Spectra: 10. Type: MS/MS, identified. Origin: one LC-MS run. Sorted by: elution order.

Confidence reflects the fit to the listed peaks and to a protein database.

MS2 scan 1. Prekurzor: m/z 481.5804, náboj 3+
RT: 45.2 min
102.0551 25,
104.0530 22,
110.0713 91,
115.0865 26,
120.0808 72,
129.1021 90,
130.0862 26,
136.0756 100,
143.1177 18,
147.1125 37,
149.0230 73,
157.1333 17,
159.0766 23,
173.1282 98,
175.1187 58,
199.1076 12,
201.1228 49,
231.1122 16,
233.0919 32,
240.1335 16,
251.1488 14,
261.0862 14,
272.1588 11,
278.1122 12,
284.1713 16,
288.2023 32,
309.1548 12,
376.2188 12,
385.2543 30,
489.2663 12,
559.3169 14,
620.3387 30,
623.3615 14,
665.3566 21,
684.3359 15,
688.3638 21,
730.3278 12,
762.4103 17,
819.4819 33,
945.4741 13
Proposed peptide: YNPPEGTTSVLHK - good, 90%
Modifications: none
Protein's organism: Schistosoma mansoni
What each peak is:
102.0551 25 [immonium E],
104.0530 22 [unknown],
110.0713 91 [immonium H],
115.0865 26 [unknown],
120.0808 72 [unknown],
129.1021 90 [y1-H2O],
130.0862 26 [y1-NH3],
136.0756 100 [immonium Y],
143.1177 18 [unknown],
147.1125 37 [y1],
149.0230 73 [unknown],
157.1333 17 [unknown],
159.0766 23 [unknown],
173.1282 98 [unknown],
175.1187 58 [unknown],
199.1076 12 [unknown],
201.1228 49 [unknown],
231.1122 16 [unknown],
233.0919 32 [unknown],
240.1335 16 [unknown],
251.1488 14 [unknown],
261.0862 14 [b2-NH3],
272.1588 11 [unknown],
278.1122 12 [b2],
284.1713 16 [y2],
288.2023 32 [unknown],
309.1548 12 [int NPP],
376.2188 12 [unknown],
385.2543 30 [unknown],
489.2663 12 [unknown],
559.3169 14 [unknown],
620.3387 30 [unknown],
623.3615 14 [unknown],
665.3566 21 [unknown],
684.3359 15 [unknown],
688.3638 21 [unknown],
730.3278 12 [unknown],
762.4103 17 [unknown],
819.4819 33 [unknown],
945.4741 13 [unknown]

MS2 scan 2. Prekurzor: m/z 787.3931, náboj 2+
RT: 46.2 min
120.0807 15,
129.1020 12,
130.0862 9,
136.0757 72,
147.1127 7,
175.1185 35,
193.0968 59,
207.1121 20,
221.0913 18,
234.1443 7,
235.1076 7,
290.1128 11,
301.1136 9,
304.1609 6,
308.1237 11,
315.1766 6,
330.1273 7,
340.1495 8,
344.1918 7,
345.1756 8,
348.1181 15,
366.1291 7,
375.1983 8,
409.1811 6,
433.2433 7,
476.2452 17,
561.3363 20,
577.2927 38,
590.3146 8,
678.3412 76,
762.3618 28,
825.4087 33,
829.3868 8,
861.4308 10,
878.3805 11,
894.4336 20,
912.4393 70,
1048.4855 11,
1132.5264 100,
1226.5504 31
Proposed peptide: LVQNAGLSGTEAEER - good, 90%
Modifications: none
Protein's organism: Schistosoma mansoni
What each peak is:
120.0807 15 [unknown],
129.1020 12 [unknown],
130.0862 9 [unknown],
136.0757 72 [unknown],
147.1127 7 [unknown],
175.1185 35 [y1],
193.0968 59 [unknown],
207.1121 20 [unknown],
221.0913 18 [unknown],
234.1443 7 [unknown],
235.1076 7 [unknown],
290.1128 11 [unknown],
301.1136 9 [unknown],
304.1609 6 [y2],
308.1237 11 [unknown],
315.1766 6 [unknown],
330.1273 7 [unknown],
340.1495 8 [unknown],
344.1918 7 [unknown],
345.1756 8 [unknown],
348.1181 15 [unknown],
366.1291 7 [unknown],
375.1983 8 [unknown],
409.1811 6 [unknown],
433.2433 7 [unknown],
476.2452 17 [unknown],
561.3363 20 [unknown],
577.2927 38 [unknown],
590.3146 8 [unknown],
678.3412 76 [unknown],
762.3618 28 [unknown],
825.4087 33 [unknown],
829.3868 8 [unknown],
861.4308 10 [unknown],
878.3805 11 [y8],
894.4336 20 [unknown],
912.4393 70 [unknown],
1048.4855 11 [y10],
1132.5264 100 [unknown],
1226.5504 31 [unknown]

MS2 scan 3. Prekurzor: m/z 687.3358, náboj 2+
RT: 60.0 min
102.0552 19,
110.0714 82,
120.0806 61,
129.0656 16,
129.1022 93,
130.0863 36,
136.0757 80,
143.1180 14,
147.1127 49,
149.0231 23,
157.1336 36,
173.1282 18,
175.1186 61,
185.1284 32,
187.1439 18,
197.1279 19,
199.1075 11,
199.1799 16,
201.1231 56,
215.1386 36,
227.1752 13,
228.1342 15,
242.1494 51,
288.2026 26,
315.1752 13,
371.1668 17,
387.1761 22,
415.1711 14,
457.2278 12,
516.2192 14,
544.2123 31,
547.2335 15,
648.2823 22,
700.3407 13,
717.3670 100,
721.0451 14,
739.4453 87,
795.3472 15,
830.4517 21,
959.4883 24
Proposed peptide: YGGHEIPNSPFR - good, 90%
Modifications: none
What each peak is:
102.0552 19 [immonium E],
110.0714 82 [immonium H],
120.0806 61 [immonium F],
129.0656 16 [unknown],
129.1022 93 [unknown],
130.0863 36 [unknown],
136.0757 80 [immonium Y],
143.1180 14 [unknown],
147.1127 49 [unknown],
149.0231 23 [unknown],
157.1336 36 [unknown],
173.1282 18 [unknown],
175.1186 61 [y1],
185.1284 32 [unknown],
187.1439 18 [unknown],
197.1279 19 [unknown],
199.1075 11 [unknown],
199.1799 16 [unknown],
201.1231 56 [unknown],
215.1386 36 [unknown],
227.1752 13 [unknown],
228.1342 15 [unknown],
242.1494 51 [unknown],
288.2026 26 [unknown],
315.1752 13 [unknown],
371.1668 17 [unknown],
387.1761 22 [a4],
415.1711 14 [b4],
457.2278 12 [unknown],
516.2192 14 [a5],
544.2123 31 [b5],
547.2335 15 [unknown],
648.2823 22 [unknown],
700.3407 13 [y6-NH3],
717.3670 100 [y6],
721.0451 14 [unknown],
739.4453 87 [unknown],
795.3472 15 [unknown],
830.4517 21 [y7],
959.4883 24 [y8]

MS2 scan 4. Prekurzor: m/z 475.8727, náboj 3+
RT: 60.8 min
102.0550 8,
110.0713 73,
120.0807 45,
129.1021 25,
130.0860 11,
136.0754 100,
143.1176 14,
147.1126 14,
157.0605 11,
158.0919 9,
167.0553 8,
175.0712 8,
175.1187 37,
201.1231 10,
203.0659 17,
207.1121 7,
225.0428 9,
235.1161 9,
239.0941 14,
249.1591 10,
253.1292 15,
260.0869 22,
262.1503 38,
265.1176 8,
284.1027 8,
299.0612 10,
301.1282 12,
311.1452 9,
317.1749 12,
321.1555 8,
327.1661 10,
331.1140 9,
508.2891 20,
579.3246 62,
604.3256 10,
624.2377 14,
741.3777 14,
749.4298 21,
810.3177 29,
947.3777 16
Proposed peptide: IYAMHWC[Carbamidomethyl]SDSR - firm, 99%
Modifications: carbamidomethylation on C7
Protein's organism: Schistosoma mansoni
What each peak is:
102.0550 8 [unknown],
110.0713 73 [immonium H],
120.0807 45 [unknown],
129.1021 25 [unknown],
130.0860 11 [unknown],
136.0754 100 [immonium Y],
143.1176 14 [unknown],
147.1126 14 [unknown],
157.0605 11 [unknown],
158.0919 9 [y1-NH3],
167.0553 8 [unknown],
175.0712 8 [int SD-CO],
175.1187 37 [y1],
201.1231 10 [unknown],
203.0659 17 [int SD],
207.1121 7 [unknown],
225.0428 9 [unknown],
235.1161 9 [unknown],
239.0941 14 [unknown],
249.1591 10 [a2],
253.1292 15 [unknown],
260.0869 22 [unknown],
262.1503 38 [y2],
265.1176 8 [unknown],
284.1027 8 [unknown],
299.0612 10 [unknown],
301.1282 12 [unknown],
311.1452 9 [unknown],
317.1749 12 [unknown],
321.1555 8 [unknown],
327.1661 10 [unknown],
331.1140 9 [unknown],
508.2891 20 [unknown],
579.3246 62 [unknown],
604.3256 10 [unknown],
624.2377 14 [y5],
741.3777 14 [unknown],
749.4298 21 [unknown],
810.3177 29 [y6],
947.3777 16 [y7]

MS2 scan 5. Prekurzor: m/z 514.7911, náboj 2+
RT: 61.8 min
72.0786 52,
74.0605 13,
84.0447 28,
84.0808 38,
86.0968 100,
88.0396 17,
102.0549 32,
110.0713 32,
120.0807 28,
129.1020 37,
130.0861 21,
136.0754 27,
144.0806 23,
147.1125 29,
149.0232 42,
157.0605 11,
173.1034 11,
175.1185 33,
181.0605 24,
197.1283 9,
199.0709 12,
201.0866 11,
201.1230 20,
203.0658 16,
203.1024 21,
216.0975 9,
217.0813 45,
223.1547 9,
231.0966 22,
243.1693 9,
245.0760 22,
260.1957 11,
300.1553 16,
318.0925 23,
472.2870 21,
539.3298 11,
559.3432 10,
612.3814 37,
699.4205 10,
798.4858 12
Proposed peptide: TEVNIPISR - firm, 99%
Modifications: none
Protein's organism: Schistosoma mansoni
What each peak is:
72.0786 52 [immonium V],
74.0605 13 [a1],
84.0447 28 [immonium E-H2O],
84.0808 38 [unknown],
86.0968 100 [immonium L/I],
88.0396 17 [unknown],
102.0549 32 [immonium E],
110.0713 32 [unknown],
120.0807 28 [unknown],
129.1020 37 [unknown],
130.0861 21 [unknown],
136.0754 27 [unknown],
144.0806 23 [unknown],
147.1125 29 [unknown],
149.0232 42 [unknown],
157.0605 11 [unknown],
173.1034 11 [unknown],
175.1185 33 [y1],
181.0605 24 [unknown],
197.1283 9 [unknown],
199.0709 12 [unknown],
201.0866 11 [unknown],
201.1230 20 [unknown],
203.0658 16 [unknown],
203.1024 21 [a2],
216.0975 9 [unknown],
217.0813 45 [unknown],
223.1547 9 [unknown],
231.0966 22 [b2],
243.1693 9 [unknown],
245.0760 22 [unknown],
260.1957 11 [unknown],
300.1553 16 [unknown],
318.0925 23 [unknown],
472.2870 21 [y4],
539.3298 11 [unknown],
559.3432 10 [unknown],
612.3814 37 [unknown],
699.4205 10 [y6],
798.4858 12 [y7]

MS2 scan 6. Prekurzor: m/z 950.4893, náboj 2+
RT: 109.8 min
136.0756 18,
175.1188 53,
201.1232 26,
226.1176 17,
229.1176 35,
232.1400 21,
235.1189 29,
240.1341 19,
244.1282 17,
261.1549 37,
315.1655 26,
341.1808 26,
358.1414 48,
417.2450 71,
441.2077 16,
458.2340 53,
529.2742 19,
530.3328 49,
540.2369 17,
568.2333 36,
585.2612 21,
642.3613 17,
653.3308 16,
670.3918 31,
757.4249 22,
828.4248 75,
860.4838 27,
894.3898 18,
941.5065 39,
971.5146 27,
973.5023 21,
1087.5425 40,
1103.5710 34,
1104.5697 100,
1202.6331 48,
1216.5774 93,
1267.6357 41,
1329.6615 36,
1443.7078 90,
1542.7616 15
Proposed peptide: IDANGNIVDQGSSVLGVNK - good, 90%
Modifications: none
What each peak is:
136.0756 18 [unknown],
175.1188 53 [unknown],
201.1232 26 [a2],
226.1176 17 [unknown],
229.1176 35 [b2],
232.1400 21 [unknown],
235.1189 29 [unknown],
240.1341 19 [unknown],
244.1282 17 [y2-NH3],
261.1549 37 [y2],
315.1655 26 [unknown],
341.1808 26 [unknown],
358.1414 48 [unknown],
417.2450 71 [y4],
441.2077 16 [unknown],
458.2340 53 [unknown],
529.2742 19 [unknown],
530.3328 49 [y5],
540.2369 17 [unknown],
568.2333 36 [b6-NH3],
585.2612 21 [b6],
642.3613 17 [unknown],
653.3308 16 [unknown],
670.3918 31 [unknown],
757.4249 22 [unknown],
828.4248 75 [unknown],
860.4838 27 [y9],
894.3898 18 [unknown],
941.5065 39 [unknown],
971.5146 27 [y10-NH3],
973.5023 21 [unknown],
1087.5425 40 [unknown],
1103.5710 34 [y11],
1104.5697 100 [unknown],
1202.6331 48 [y12],
1216.5774 93 [unknown],
1267.6357 41 [unknown],
1329.6615 36 [unknown],
1443.7078 90 [unknown],
1542.7616 15 [unknown]
Probably mixed in: EVM[Oxidation]EQYYIGEIAPADR (2+, m/z 950.44): 175.1188 (y1); 458.2340 (y4); 529.2742 (y5); 828.4248 (y8); 941.5065 (y9); 1104.5697 (y10); 1267.6357 (y11)

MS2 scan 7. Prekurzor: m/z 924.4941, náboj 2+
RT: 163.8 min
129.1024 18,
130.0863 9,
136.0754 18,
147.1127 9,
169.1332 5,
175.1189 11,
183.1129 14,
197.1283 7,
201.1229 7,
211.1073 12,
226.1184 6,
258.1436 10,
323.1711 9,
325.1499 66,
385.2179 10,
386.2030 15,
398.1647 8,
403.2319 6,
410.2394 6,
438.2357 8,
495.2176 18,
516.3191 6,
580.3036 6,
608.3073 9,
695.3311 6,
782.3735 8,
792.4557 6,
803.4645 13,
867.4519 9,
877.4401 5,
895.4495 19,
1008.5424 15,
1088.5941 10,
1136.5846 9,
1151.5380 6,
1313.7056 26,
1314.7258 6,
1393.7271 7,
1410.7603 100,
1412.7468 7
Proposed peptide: [Gln->pyro-Glu]-QVNLPPQGDISSLIQQK - firm, 99%
Modifications: cyclisation to pyroglutamate on the N-terminus
Protein's organism: Schistosoma mansoni
What each peak is:
129.1024 18 [y1-H2O],
130.0863 9 [y1-NH3],
136.0754 18 [unknown],
147.1127 9 [y1],
169.1332 5 [unknown],
175.1189 11 [unknown],
183.1129 14 [a2],
197.1283 7 [unknown],
201.1229 7 [int IS],
211.1073 12 [b2],
226.1184 6 [int PQ],
258.1436 10 [y2-NH3],
323.1711 9 [int PPQ],
325.1499 66 [b3],
385.2179 10 [y3-H2O],
386.2030 15 [y3-NH3],
398.1647 8 [int PQGD],
403.2319 6 [y3],
410.2394 6 [a4],
438.2357 8 [b4],
495.2176 18 [int PPQGD],
516.3191 6 [y4],
580.3036 6 [unknown],
608.3073 9 [int PPQGDI],
695.3311 6 [unknown],
782.3735 8 [unknown],
792.4557 6 [unknown],
803.4645 13 [y7],
867.4519 9 [unknown],
877.4401 5 [unknown],
895.4495 19 [unknown],
1008.5424 15 [unknown],
1088.5941 10 [y10],
1136.5846 9 [unknown],
1151.5380 6 [unknown],
1313.7056 26 [y12],
1314.7258 6 [unknown],
1393.7271 7 [y13-NH3],
1410.7603 100 [y13],
1412.7468 7 [unknown]

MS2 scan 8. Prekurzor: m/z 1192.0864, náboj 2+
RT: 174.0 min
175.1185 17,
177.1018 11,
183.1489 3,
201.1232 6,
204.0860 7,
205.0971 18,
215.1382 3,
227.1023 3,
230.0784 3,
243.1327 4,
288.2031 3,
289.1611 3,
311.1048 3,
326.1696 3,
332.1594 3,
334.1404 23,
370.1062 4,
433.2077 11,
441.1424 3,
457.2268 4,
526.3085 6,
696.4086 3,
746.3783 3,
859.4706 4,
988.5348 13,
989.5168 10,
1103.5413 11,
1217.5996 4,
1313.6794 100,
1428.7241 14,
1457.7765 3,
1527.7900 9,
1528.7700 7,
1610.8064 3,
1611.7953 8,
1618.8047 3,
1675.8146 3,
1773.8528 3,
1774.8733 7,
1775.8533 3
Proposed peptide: GFEVLYM[Oxidation]VDPIDEYAVTHLR - firm, 99%
Modifications: oxidation on M7
What each peak is:
175.1185 17 [y1],
177.1018 11 [a2],
183.1489 3 [unknown],
201.1232 6 [int VT],
204.0860 7 [unknown],
205.0971 18 [b2],
215.1382 3 [unknown],
227.1023 3 [unknown],
230.0784 3 [unknown],
243.1327 4 [unknown],
288.2031 3 [y2],
289.1611 3 [unknown],
311.1048 3 [int YM[Oxidation]],
326.1696 3 [int DPI],
332.1594 3 [unknown],
334.1404 23 [b3],
370.1062 4 [unknown],
433.2077 11 [b4],
441.1424 3 [unknown],
457.2268 4 [unknown],
526.3085 6 [y4],
696.4086 3 [y6],
746.3783 3 [unknown],
859.4706 4 [y7],
988.5348 13 [y8],
989.5168 10 [unknown],
1103.5413 11 [y9],
1217.5996 4 [unknown],
1313.6794 100 [y11],
1428.7241 14 [y12],
1457.7765 3 [unknown],
1527.7900 9 [y13],
1528.7700 7 [unknown],
1610.8064 3 [y14-CH4SO],
1611.7953 8 [unknown],
1618.8047 3 [unknown],
1675.8146 3 [unknown],
1773.8528 3 [unknown],
1774.8733 7 [unknown],
1775.8533 3 [unknown]

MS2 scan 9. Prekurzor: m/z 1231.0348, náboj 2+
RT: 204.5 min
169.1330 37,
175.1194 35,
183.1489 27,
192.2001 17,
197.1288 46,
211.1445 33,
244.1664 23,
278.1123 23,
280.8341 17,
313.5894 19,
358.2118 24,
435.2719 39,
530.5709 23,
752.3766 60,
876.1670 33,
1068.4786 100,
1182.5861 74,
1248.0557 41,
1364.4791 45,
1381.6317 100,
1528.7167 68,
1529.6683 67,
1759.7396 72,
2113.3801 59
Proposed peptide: YNFDYTEFAEISNDAMDFIR - good, 90%
Modifications: none
Protein's organism: Schistosoma mansoni
What each peak is:
169.1330 37 [unknown],
175.1194 35 [y1],
183.1489 27 [unknown],
192.2001 17 [unknown],
197.1288 46 [unknown],
211.1445 33 [unknown],
244.1664 23 [unknown],
278.1123 23 [b2],
280.8341 17 [unknown],
313.5894 19 [unknown],
358.2118 24 [unknown],
435.2719 39 [y3],
530.5709 23 [unknown],
752.3766 60 [y6],
876.1670 33 [unknown],
1068.4786 100 [y9],
1182.5861 74 [unknown],
1248.0557 41 [unknown],
1364.4791 45 [unknown],
1381.6317 100 [y12],
1528.7167 68 [y13],
1529.6683 67 [unknown],
1759.7396 72 [unknown],
2113.3801 59 [unknown]

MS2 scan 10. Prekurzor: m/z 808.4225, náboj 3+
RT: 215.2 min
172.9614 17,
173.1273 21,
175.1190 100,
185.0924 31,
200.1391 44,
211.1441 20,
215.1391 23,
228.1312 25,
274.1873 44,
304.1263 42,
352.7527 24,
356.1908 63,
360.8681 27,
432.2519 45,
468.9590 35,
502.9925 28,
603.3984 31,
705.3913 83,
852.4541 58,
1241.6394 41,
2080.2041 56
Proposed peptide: NLQPSVTLDDVFELFSSVGSLR - good, 90%
Modifications: none
Protein's organism: Schistosoma mansoni
What each peak is:
172.9614 17 [unknown],
173.1273 21 [unknown],
175.1190 100 [y1],
185.0924 31 [int PS],
200.1391 44 [a2],
211.1441 20 [unknown],
215.1391 23 [int TL],
228.1312 25 [b2],
274.1873 44 [unknown],
304.1263 42 [unknown],
352.7527 24 [unknown],
356.1908 63 [b3],
360.8681 27 [unknown],
432.2519 45 [y4],
468.9590 35 [unknown],
502.9925 28 [unknown],
603.3984 31 [unknown],
705.3913 83 [y7],
852.4541 58 [y8],
1241.6394 41 [y11],
2080.2041 56 [unknown]

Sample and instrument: The sample originates from Schistosoma mansoni. Experimental condition: material: male posterior third (back end); time: adult, 45 days after mouse infection; sex: male. The digestion used trypsin.